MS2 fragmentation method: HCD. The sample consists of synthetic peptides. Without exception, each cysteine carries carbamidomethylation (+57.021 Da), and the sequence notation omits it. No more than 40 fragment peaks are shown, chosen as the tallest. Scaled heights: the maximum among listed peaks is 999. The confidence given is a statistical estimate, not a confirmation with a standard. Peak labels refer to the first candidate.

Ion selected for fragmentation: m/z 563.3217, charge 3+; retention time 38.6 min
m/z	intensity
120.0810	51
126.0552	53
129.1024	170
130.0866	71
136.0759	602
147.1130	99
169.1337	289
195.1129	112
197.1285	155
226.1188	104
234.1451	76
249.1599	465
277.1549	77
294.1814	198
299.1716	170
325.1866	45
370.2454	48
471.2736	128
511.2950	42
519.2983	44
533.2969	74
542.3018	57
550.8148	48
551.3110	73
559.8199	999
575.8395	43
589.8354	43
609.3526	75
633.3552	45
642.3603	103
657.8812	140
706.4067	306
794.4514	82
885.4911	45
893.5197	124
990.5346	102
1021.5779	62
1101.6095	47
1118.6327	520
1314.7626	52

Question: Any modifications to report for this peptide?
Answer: Modifications to report: none.

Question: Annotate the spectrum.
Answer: y1-H2O = 129.1024, y1-NH3 = 130.0866, imm. Y = 136.0759, y1 = 147.1130, internal-PV-CO = 169.1337, internal-PP = 195.1129, internal-PV = 197.1285, internal-PQ = 226.1188, y2 = 234.1451, a2 = 249.1599, b2 = 277.1549, internal-PPV = 294.1814, internal-VPQ = 325.1866, y12(3+) = 471.2736, y8(2+) = 511.2950, y9-H2O(2+) = 550.8148, y9-NH3(2+) = 551.3110, y9(2+) = 559.8199, y10(2+) = 609.3526, y11(2+) = 657.8812, y12(2+) = 706.4067, y6 = 794.4514, y7 = 893.5197, y8 = 1021.5779, y9-NH3 = 1101.6095, y9 = 1118.6327, y11 = 1314.7626

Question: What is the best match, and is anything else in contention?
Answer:
#1 LYPPVPQVYRQLSK (confidence 99%)